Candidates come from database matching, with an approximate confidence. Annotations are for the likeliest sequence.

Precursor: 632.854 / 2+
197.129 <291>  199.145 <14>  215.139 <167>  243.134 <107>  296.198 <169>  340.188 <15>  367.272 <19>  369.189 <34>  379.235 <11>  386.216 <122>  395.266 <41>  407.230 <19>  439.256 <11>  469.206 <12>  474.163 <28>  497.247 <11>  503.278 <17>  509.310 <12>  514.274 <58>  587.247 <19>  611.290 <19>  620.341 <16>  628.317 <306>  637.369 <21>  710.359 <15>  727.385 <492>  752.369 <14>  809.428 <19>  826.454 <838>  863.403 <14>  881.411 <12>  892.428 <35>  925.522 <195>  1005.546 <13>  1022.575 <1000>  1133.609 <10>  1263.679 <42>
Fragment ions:
386.216,y3 +PNR
514.274,y4 +Q
628.317,y5 +N
727.385,y6 +V
826.454,y7 +V
925.522,y8 +V
1022.575,y9 +P
243.134,b2 +LE
340.188,b3 +P
439.256,b4 +V
369.189,y3-NH3
497.247,y4-NH3
611.290,y5-NH3
710.359,y6-NH3
809.428,y7-NH3
1005.546,y9-NH3
503.278,y9-NH3 2+
1133.609,y10-H2O
215.139,a2
197.129,int PV
199.145,int VV
296.198,int PVV
395.266,int PVVV
509.310,int PVVVN
637.369,int PVVVNQ
Possible identities:
* LEPVVVNQPNR: firm, 99%
Chemical formula: C55H93N17O17; Bonds covered: 7 of 10; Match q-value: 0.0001; From protein: EH domain-containing and endocytosis protein 1 (EDE1, P34216); Location: 226-236; Species: Saccharomyces cerevisiae; Measured neutral mass: 1263.693 Da; Residues the ladder does not order: L1-E2, P9-R11

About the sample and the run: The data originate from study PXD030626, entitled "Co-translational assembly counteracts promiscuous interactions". The biological material was derived from Saccharomyces cerevisiae. Recorded for this sample: material: affinity pull-down eluate. Cleaved with trypsin. MS used: Orbitrap Fusion Lumos. These are deconvoluted peaks, so an ion of higher charge, the precursor included, can appear at its 1+ m/z.